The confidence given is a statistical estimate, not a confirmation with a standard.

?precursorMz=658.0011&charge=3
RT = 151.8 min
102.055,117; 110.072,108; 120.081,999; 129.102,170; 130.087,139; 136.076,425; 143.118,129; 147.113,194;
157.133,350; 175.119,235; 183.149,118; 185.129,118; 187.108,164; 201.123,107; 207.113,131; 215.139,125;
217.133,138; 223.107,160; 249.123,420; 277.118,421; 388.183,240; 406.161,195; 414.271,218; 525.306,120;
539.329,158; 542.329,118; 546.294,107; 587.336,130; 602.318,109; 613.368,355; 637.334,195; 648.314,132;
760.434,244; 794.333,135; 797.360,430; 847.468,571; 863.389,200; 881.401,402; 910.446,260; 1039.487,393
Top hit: ALDVHESEPFSFAQGPLK (0.90)
Modifications: none
Calculated mass: 1970.9738 Da
Matched intensity: 48%
Organism: Homo sapiens
Precursor neutral mass: 1970.981 Da
Residues whose order the peaks leave open: A1-L2, D3-E8, P9-F10, G15-L17
Interpreted peaks:
102.055,117 [immonium E]; 110.072,108 [immonium H]; 120.081,999 [immonium F]; 129.102,170 [y1-H2O]; 130.087,139 [y1-NH3]; 136.076,425 [?]; 143.118,129 [?]; 147.113,194 [y1];
157.133,350 [a2]; 175.119,235 [?]; 183.149,118 [?]; 185.129,118 [b2]; 187.108,164 [?]; 201.123,107 [?]; 207.113,131 [?]; 215.139,125 [?];
217.133,138 [?]; 223.107,160 [?]; 249.123,420 [?]; 277.118,421 [?]; 388.183,240 [?]; 406.161,195 [?]; 414.271,218 [y4]; 525.306,120 [y5-NH3];
539.329,158 [?]; 542.329,118 [y5]; 546.294,107 [y10(2+)]; 587.336,130 [?]; 602.318,109 [?]; 613.368,355 [y6]; 637.334,195 [?]; 648.314,132 [?];
760.434,244 [y7]; 794.333,135 [?]; 797.360,430 [?]; 847.468,571 [y8]; 863.389,200 [b8-H2O]; 881.401,402 [b8]; 910.446,260 [?]; 1039.487,393 [?]

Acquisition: The sample material stems from Homo sapiens. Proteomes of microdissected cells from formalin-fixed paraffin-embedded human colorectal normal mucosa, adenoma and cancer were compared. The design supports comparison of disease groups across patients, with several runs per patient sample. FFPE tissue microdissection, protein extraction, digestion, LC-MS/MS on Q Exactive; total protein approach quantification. Recorded for this sample: material: colorectal tissue, microdissected cells (FFPE); clinical group: cancer. Fragmentation = HCD.